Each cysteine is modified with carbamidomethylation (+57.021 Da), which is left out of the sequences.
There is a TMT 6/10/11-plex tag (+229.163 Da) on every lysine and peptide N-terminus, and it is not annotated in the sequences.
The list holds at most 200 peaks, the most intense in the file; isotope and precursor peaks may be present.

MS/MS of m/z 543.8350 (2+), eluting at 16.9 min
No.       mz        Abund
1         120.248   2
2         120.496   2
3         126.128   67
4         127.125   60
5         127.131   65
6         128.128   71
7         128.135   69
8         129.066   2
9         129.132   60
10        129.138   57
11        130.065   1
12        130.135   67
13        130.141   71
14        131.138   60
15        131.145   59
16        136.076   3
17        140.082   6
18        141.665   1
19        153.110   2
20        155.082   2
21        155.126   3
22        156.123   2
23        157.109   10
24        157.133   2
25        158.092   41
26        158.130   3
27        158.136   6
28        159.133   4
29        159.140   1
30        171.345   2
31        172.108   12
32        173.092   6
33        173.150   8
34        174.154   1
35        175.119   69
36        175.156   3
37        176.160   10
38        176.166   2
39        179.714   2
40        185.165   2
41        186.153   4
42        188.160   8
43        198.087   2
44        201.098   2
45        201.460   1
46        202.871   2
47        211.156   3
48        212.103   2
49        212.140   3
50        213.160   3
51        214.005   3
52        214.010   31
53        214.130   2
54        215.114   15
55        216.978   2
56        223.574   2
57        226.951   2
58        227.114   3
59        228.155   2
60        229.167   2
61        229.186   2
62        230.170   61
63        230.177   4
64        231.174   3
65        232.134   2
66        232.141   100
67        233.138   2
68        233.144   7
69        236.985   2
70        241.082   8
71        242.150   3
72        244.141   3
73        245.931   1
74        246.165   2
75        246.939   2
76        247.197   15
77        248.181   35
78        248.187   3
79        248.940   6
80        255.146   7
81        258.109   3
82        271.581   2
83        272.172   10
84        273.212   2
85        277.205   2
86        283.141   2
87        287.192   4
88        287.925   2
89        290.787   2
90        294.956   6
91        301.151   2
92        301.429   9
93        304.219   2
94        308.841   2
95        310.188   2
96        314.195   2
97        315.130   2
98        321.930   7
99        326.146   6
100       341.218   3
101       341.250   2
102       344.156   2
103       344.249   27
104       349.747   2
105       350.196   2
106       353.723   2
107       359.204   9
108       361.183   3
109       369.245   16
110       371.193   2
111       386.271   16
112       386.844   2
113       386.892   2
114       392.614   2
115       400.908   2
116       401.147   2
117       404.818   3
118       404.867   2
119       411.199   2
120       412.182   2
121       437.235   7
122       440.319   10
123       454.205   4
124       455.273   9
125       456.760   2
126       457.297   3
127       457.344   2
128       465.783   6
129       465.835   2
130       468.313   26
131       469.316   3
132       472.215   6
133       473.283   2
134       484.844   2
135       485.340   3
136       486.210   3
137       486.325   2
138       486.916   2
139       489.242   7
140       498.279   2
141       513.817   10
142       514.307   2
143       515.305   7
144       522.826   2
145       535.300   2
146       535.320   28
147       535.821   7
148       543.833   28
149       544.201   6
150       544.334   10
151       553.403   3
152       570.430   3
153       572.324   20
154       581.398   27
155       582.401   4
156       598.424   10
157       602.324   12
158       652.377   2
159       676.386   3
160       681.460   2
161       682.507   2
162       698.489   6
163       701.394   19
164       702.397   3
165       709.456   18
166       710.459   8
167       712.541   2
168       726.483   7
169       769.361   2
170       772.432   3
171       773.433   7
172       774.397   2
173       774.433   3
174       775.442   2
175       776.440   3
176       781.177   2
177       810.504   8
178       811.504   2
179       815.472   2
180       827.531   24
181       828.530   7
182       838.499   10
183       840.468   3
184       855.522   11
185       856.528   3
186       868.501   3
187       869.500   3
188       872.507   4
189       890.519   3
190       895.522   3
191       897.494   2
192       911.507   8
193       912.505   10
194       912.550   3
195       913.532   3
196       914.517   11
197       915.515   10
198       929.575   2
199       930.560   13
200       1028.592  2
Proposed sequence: RVIQEGR (99%)
PTMs: only the fixed ones; Mass error: +4.2 ppm; Share of listed intensity explained: 68%; Protein match: AH receptor-interacting protein (Aip, O08915); Residues: 16-22; Species: Mus musculus; Order not fixed by the main ion series: none
Peak labels:
y2 232.14
reporter ion 130.14
reporter ion 128.13
y1 175.12
reporter ion 128.14
reporter ion 126.13
reporter ion 130.14
reporter ion 127.13
cleaved tag 230.17
reporter ion 127.13
reporter ion 129.13
reporter ion 131.14
reporter ion 131.15
reporter ion 129.14
y1-NH3 158.09
parent(2+) 543.83
parent-NH3(2+) 535.32
b3-NH3 581.40
b2-NH3 468.31
a5 827.53
y6 701.39
b4-NH3 709.46
b1 386.27
y2-NH3 215.11
y5 602.32
b5 855.52
parent(2+) 13C 544.33
b3 598.42
b5-NH3 838.50
y1-H2O 157.11
b4-NH3 13C 710.46
parent-NH3(2+) 13C 535.82
y4 489.24
b4 726.48
a5 13C 828.53
y2 13C 233.14
y4-NH3 472.22
a4 698.49
b3-NH3 13C 582.40
int IQ 242.15
y3 361.18
b5 13C 856.53
b6 912.55
y6 13C 702.40
int QE 258.11
a3 570.43
b2 485.34
int VIQ 341.22
b6-NH3 895.52
int VI 213.16
b2-NH3 13C 469.32
cleaved tag 13C 231.17
y3-NH3 344.16
y2-H2O 214.13
a2 457.34
int QEG 315.13
int VI-CO 185.17
int IQE 371.19

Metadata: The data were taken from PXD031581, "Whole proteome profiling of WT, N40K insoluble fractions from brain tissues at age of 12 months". Sample species: Mus musculus. Recorded for this sample: run type: fraction series; material: hippocampus; time: 12 months of age; extract: RIPA-insoluble fraction (8 M urea, 2% SDS); tmt mix: wild type and N40K transgenic; fraction: 36. Proteolysis: trypsin. The mass spectrometer used was Q Exactive HF, with HCD as the fragmentation method.